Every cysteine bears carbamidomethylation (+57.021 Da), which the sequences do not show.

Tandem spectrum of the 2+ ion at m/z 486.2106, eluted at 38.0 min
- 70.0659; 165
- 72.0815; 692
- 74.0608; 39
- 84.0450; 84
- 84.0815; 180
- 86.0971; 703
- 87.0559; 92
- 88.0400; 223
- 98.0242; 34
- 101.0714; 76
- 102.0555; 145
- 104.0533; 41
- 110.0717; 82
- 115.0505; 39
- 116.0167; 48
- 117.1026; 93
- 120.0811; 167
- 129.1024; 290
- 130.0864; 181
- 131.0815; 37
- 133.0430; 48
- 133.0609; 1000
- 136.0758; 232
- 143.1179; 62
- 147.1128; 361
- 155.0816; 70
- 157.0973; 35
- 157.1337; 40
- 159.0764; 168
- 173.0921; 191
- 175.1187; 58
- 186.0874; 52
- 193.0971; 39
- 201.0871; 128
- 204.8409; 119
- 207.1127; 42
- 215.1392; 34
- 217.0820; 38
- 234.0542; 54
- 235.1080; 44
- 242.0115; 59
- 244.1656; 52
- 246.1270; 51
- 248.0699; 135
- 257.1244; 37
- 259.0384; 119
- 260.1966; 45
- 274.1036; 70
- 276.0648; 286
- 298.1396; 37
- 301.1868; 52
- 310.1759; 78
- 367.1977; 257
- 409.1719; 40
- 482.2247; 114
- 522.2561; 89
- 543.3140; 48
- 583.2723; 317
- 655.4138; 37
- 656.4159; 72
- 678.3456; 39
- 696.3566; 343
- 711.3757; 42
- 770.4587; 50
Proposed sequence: DCLTDGYK
Confidence in the match: 99%
Mods: only the fixed ones; Precursor mass error: +0.1 ppm; Cleavage: one end was not made by the enzyme; Order not shown by the fragments: D1-C2
Annotation:
- 70.0659; 165 (?)
- 72.0815; 692 (?)
- 74.0608; 39 (immonium T)
- 84.0450; 84 (?)
- 84.0815; 180 (immonium K-NH3)
- 86.0971; 703 (immonium L/I)
- 87.0559; 92 (?)
- 88.0400; 223 (a1)
- 98.0242; 34 (?)
- 101.0714; 76 (?)
- 102.0555; 145 (?)
- 104.0533; 41 (?)
- 110.0717; 82 (?)
- 115.0505; 39 (?)
- 116.0167; 48 (?)
- 117.1026; 93 (?)
- 120.0811; 167 (?)
- 129.1024; 290 (y1-H2O)
- 130.0864; 181 (y1-NH3)
- 131.0815; 37 (?)
- 133.0430; 48 (immonium C(cam))
- 133.0609; 1000 (?)
- 136.0758; 232 (immonium Y)
- 143.1179; 62 (?)
- 147.1128; 361 (y1)
- 155.0816; 70 (?)
- 157.0973; 35 (?)
- 157.1337; 40 (?)
- 159.0764; 168 (?)
- 173.0921; 191 (?)
- 175.1187; 58 (?)
- 186.0874; 52 (?)
- 193.0971; 39 (?)
- 201.0871; 128 (?)
- 204.8409; 119 (?)
- 207.1127; 42 (?)
- 215.1392; 34 (?)
- 217.0820; 38 (?)
- 234.0542; 54 (?)
- 235.1080; 44 (?)
- 242.0115; 59 (?)
- 244.1656; 52 (?)
- 246.1270; 51 (?)
- 248.0699; 135 (a2)
- 257.1244; 37 (?)
- 259.0384; 119 (?)
- 260.1966; 45 (?)
- 274.1036; 70 (internal TDG)
- 276.0648; 286 (b2)
- 298.1396; 37 (?)
- 301.1868; 52 (?)
- 310.1759; 78 (y2)
- 367.1977; 257 (y3)
- 409.1719; 40 (?)
- 482.2247; 114 (y4)
- 522.2561; 89 (?)
- 543.3140; 48 (?)
- 583.2723; 317 (y5)
- 655.4138; 37 (?)
- 656.4159; 72 (?)
- 678.3456; 39 (y6-H2O)
- 696.3566; 343 (y6)
- 711.3757; 42 (?)
- 770.4587; 50 (?)

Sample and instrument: Enzyme: trypsin. The instrument was Q Exactive.